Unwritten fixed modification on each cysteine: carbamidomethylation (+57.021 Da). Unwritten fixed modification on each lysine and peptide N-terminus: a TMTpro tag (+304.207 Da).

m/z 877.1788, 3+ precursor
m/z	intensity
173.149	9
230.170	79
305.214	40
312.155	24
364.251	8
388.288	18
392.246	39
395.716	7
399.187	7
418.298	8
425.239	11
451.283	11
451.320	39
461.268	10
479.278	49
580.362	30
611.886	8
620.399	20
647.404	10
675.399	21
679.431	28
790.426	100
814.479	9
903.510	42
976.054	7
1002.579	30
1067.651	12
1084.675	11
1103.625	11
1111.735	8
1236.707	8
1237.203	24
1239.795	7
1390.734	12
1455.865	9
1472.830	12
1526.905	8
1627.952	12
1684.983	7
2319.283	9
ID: SSPVDLVTATDQKVEK, probability 0.99
Molecular formula: C97[13C]21H200N22[15N]6O37 | Calculated monoisotopic mass: 2628.5156 Da | Error: -0.4 ppm | Explained intensity: 75% | Bond coverage: 13 of 15 | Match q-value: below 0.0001 | From protein: Inositol monophosphatase 1 (IMPA1, P29218) | Residues: 37-52 | Protein's organism: Homo sapiens | Measured neutral mass: 2628.515 Da
Ion assignments:
173.149	9	unassigned
230.170	79	unassigned
305.214	40	cleaved tag
312.155	24	PVD internal
364.251	8	a1
388.288	18	unassigned
392.246	39	b1
395.716	7	unassigned
399.187	7	SPVD internal
418.298	8	unassigned
425.239	11	PVDL internal
451.283	11	a2
451.320	39	y1
461.268	10	b2-H2O
479.278	49	b2
580.362	30	y2
611.886	8	y5-NH3^2
620.399	20	y5^2
647.404	10	a4
675.399	21	b4
679.431	28	y3
790.426	100	b5
814.479	9	y9^2
903.510	42	b6
976.054	7	b13^2
1002.579	30	b7
1067.651	12	unassigned
1084.675	11	unassigned
1103.625	11	b8
1111.735	8	y4
1236.707	8	unassigned
1237.203	24	unassigned
1239.795	7	y5
1390.734	12	b11
1455.865	9	y7
1472.830	12	unassigned
1526.905	8	y8
1627.952	12	y9
1684.983	7	unassigned
2319.283	9	unassigned

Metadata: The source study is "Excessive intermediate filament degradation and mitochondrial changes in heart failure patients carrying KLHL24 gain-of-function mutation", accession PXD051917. Source organism: Homo sapiens. The sample was digested using trypsin. The instrument was Orbitrap Exploris 480, and the fragmentation method was HCD.